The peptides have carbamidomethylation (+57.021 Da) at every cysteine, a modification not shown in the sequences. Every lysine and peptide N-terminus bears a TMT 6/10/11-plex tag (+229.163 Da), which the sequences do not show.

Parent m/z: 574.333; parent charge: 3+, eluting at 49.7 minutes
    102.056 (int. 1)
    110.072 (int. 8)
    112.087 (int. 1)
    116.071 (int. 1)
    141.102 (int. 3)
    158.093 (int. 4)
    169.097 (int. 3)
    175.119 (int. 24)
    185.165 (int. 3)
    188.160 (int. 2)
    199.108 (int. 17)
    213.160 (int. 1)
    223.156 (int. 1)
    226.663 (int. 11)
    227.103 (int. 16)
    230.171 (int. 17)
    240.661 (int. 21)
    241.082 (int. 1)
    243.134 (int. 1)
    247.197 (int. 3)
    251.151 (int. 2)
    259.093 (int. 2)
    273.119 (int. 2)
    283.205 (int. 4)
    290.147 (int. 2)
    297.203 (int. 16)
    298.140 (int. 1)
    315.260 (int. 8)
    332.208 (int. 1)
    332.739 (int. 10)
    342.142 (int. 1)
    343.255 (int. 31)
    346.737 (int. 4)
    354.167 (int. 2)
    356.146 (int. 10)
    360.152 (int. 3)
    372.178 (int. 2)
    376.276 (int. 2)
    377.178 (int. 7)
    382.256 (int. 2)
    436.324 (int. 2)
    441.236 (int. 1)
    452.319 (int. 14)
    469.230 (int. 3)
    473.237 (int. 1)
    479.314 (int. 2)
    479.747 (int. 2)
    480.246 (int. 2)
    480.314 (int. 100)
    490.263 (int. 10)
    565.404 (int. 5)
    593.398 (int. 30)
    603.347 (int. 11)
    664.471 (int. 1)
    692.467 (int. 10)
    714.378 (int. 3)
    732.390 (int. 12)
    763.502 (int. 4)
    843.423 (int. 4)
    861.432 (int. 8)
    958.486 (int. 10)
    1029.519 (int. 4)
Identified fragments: 102.056 (immonium E); 110.072 (immonium H); 112.087 (immonium R-NH3); 141.102 (int(AP-CO)); 158.093 (y1-NH3); 169.097 (int(AP)); 175.119 (y1); 185.165 (int(LV-CO)); 199.108 (int(PE-CO)); 213.160 (int(LV)); 223.156 (int(HL-CO)); 227.103 (int(PE)); 230.171 (cleaved tag); 240.661 (b2++); 241.082 (int(EE-H2O)); 243.134 (int(EL)); 251.151 (int(HL)); 259.093 (int(EE)); 273.119 (y2-NH3); 290.147 (y2); 297.203 (b3++); 298.140 (int(APE)); 315.260 (a1); 343.255 (b1); 346.737 (b4++); 354.167 (int(EEL-H2O)); 356.146 (int(PEE)); 360.152 (y3-NH3); 372.178 (int(EEL)); 377.178 (y3); 382.256 (b5++); 452.319 (a2); 469.230 (int(PEEL)); 473.237 (y4-NH3); 479.747 (y8++); 480.246 (y8++ isotope); 480.314 (b2); 490.263 (y4); 565.404 (a3); 593.398 (b3); 603.347 (y5); 664.471 (a4); 692.467 (b4); 714.378 (y6-H2O); 732.390 (y6); 763.502 (b5); 843.423 (y7-H2O); 861.432 (y7); 958.486 (y8); 1029.519 (y9)
Top candidate: LHLVAPEELLSDR
Match probability: 0.99
Modifications: only the fixed ones | Chemical formula: C74[13C]4H130N19[15N]O23 | Matched intensity: 92% | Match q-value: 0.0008 | Protein: Transforming, acidic coiled-coil containing protein 2 (Tacc2, A0A140LHH8) | Protein's organism: Mus musculus | Measured neutral mass: 1719.977 Da | Residues whose order the peaks leave open: none

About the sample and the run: Species of origin: Mus musculus. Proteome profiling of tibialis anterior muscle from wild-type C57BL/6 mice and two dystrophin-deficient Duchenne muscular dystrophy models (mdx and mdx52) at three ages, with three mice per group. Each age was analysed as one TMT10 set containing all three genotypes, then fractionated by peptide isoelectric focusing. Conditions of this sample: strain: C57BL/6 background; material: tibialis anterior muscle; health: mixed: healthy and Duchenne muscular dystrophy models; time: 80 weeks of age; multiplexed genotypes: wild type, mdx, mdx52 (3 mice each); fraction: IEF fraction 61. Enzyme: trypsin. MS instrument: Q Exactive | fragmentation: HCD.